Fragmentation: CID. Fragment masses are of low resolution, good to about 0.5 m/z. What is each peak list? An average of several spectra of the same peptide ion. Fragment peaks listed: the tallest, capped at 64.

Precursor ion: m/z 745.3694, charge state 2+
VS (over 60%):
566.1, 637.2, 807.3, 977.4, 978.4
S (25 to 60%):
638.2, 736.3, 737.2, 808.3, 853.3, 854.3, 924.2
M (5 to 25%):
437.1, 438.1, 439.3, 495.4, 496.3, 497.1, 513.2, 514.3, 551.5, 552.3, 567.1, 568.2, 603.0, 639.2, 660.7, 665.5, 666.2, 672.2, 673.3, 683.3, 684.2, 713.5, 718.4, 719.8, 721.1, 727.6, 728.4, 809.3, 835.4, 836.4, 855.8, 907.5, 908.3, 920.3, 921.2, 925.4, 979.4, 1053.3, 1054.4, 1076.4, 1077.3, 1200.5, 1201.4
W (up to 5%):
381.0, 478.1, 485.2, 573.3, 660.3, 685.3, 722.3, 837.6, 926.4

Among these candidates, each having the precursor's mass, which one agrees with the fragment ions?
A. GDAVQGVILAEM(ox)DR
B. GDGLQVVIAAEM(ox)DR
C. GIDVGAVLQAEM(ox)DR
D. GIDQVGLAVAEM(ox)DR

Answer: D (GIDQVGLAVAEM(ox)DR).

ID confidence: 99%
Assignments: {"437.1": "y3", "438.1": "y3 13C", "485.2": "a5", "496.3": "b5-17", "513.2": "b5", "514.3": "b5 13C", "552.3": "b6-18", "566.1": "y4", "567.1": "y4 13C", "603.0": "y11^2+", "637.2": "y5", "638.2": "y5 13C", "660.7": "y12^2+", "666.2": "b7-17", "683.3": "b7", "807.3": "y7", "808.3": "y7 13C", "835.4": "b9-18", "853.3": "b9", "854.3": "b9 13C", "907.5": "b10-17", "920.3": "y8", "921.2": "y8 13C", "977.4": "y9", "978.4": "y9 13C", "1076.4": "y10", "1200.5": "b12", "1201.4": "b12 13C"}